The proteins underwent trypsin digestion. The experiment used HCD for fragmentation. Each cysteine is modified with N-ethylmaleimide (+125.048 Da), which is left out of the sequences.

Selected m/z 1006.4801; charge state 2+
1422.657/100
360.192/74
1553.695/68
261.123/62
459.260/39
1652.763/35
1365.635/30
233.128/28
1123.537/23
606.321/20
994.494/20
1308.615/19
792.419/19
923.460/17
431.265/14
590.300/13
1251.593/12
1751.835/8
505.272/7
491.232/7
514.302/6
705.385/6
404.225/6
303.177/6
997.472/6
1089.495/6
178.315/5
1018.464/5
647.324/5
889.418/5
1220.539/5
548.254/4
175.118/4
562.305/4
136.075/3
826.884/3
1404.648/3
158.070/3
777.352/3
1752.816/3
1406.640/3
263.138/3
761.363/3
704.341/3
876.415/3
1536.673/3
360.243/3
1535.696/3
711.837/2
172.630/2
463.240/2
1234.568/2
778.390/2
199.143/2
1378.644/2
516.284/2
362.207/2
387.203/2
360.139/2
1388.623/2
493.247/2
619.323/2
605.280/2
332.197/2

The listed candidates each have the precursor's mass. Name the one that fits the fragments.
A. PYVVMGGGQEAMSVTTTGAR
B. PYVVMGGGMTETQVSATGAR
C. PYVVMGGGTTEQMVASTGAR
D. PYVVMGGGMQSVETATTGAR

A, namely PYVVMGGGQEAMSVTTTGAR. A count of matched b and y ions gives 33 for A, 22 for B, 23 for C and 22 for D.

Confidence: 99%
Assigned peaks: 175.118 [y(1)] | 303.177 [y(3)] | 404.225 [y(4)] | 505.272 [y(5)] | 606.321 [y(6)] | 705.385 [y(7)] | 792.419 [y(8)] | 923.460 [y(9)] | 994.494 [y(10)] | 1123.537 [y(11)] | 1251.593 [y(12)] | 1308.615 [y(13)] | 1365.635 [y(14)] | 1422.657 [y(15)] | 711.837 [y(15)^2+] | 1553.695 [y(16)] | 777.352 [y(16)^2+] | 1652.763 [y(17)] | 826.884 [y(17)^2+] | 1751.835 [y(18)] | 876.415 [y(18)^2+] | 261.123 [b(2)] | 360.192 [b(3)] | 459.260 [b(4)] | 590.300 [b(5)] | 647.324 [b(6)] | 704.341 [b(7)] | 761.363 [b(8)] | 889.418 [b(9)] | 1018.464 [b(10)] | 1089.495 [b(11)] | 1220.539 [b(12)] | 1406.640 [b(14)] | 387.203 [y(4)-NH3] | 1234.568 [y(12)-NH3] | 1404.648 [y(15)-H2O] | 1535.696 [y(16)-H2O] | 1536.673 [y(16)-NH3] | 1388.623 [b(14)-H2O] | 233.128 [a(2)] | 332.197 [a(3)] | 431.265 [a(4)] | 562.305 [a(5)] | 619.323 [a(6)] | 1378.644 [a(14)] | 997.472 [p-H2O^2+] | 199.143 [int(VV)] | 263.138 [int(YV)] | 362.207 [int(YVV)] | 493.247 [int(YVVM)] | 136.075 [immonium Y]